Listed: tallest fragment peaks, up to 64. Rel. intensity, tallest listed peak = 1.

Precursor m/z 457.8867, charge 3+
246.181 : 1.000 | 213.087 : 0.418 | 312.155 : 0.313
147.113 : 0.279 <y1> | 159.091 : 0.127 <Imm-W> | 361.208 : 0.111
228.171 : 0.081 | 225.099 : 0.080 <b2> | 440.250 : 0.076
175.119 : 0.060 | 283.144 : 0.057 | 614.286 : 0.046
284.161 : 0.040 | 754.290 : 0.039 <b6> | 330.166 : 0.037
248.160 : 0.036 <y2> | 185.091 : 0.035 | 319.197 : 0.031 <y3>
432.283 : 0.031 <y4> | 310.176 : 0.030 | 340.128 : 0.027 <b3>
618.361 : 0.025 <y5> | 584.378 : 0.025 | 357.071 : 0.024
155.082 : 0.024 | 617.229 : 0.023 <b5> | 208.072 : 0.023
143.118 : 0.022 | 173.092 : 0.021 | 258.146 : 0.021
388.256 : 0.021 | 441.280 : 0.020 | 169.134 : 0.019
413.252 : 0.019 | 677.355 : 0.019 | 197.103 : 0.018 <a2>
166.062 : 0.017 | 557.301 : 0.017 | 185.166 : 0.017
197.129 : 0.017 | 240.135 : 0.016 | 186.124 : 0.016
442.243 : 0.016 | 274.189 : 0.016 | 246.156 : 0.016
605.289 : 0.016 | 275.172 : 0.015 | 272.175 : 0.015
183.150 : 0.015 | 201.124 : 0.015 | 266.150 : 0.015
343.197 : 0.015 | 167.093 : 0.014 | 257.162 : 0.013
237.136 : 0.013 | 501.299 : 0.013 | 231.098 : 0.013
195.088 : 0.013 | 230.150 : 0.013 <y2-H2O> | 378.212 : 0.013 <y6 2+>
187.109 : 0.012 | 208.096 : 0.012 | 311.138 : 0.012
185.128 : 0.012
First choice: SHDYNHWLATK
Match confidence: high, 99%
Chemical formula: C62H86N18O18
Monoisotopic mass: 1370.6367 Da
Share of listed intensity explained: 20%
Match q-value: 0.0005
Precursor neutral mass: 1370.638 Da
Peptide ends: one end was not made by the enzyme

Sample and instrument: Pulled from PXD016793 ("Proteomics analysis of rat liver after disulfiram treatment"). organism=Rattus norvegicus. Sample details: strain: Sprague-Dawley; material: liver; treatment: disulfiram; dose: 100 mg/kg body weight; medium: standard diet; time: 12 weeks. Proteolysis was carried out with trypsin. The spectra come from Q Exactive, and fragmentation was by HCD.